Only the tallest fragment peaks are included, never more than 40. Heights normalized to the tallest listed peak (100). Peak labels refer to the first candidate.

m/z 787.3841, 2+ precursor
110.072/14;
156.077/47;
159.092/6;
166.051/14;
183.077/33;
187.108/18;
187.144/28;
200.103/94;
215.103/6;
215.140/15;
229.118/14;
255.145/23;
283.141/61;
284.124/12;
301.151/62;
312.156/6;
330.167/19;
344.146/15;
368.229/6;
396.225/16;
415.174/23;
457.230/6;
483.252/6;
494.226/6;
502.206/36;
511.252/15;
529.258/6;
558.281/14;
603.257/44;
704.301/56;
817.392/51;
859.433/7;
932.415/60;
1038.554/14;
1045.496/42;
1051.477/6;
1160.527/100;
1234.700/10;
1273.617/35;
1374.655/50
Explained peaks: 156.077 y1 +H, 255.145 y2 +V, 415.174 y3 +C[+57.0215], 502.206 y4 +S, 603.257 y5 +T, 704.301 y6 +T, 817.392 y7 +L, 932.415 y8 +D, 1045.496 y9 +L, 1160.527 y10 +D, 1273.617 y11 +I, 1374.655 y12 +T, 200.103 b2 +AQ, 301.151 b3 +T, 529.258 b5 +ID, 183.077 b2-17, 283.141 b3-18, 284.124 b3-17, 396.225 b4-18, 511.252 b5-18, 187.144 int. TI-28, 215.140 int. TI, 229.118 int. ID, 312.156 int. TID-18, 330.167 int. TID, 344.146 int. DLD, 457.230 int. IDLD, 110.072 imm(H)
Proposed sequence: AQTIDLDLTTSC[+57.0215]VH, probability 0.99
Precursor mass error: +5.3 ppm
Intensity explained: 90%
Cleavages seen: 12 of 13
From protein: Cationic amino acid transporter 3 (Slc7a3, P70423)
Peptide ends: one end was not made by the enzyme
Order taken from the database: A1-Q2

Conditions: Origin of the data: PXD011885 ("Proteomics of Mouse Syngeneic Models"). The sample is from Mus musculus. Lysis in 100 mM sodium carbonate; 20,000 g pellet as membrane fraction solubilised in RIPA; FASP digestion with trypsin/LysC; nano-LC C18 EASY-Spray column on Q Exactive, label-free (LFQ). Sample conditions: strain: F9; tumor type: teratocarcinoma; extract: membrane-enriched fraction. Proteolysis: trypsin. Spectra were recorded on Q Exactive using HCD fragmentation.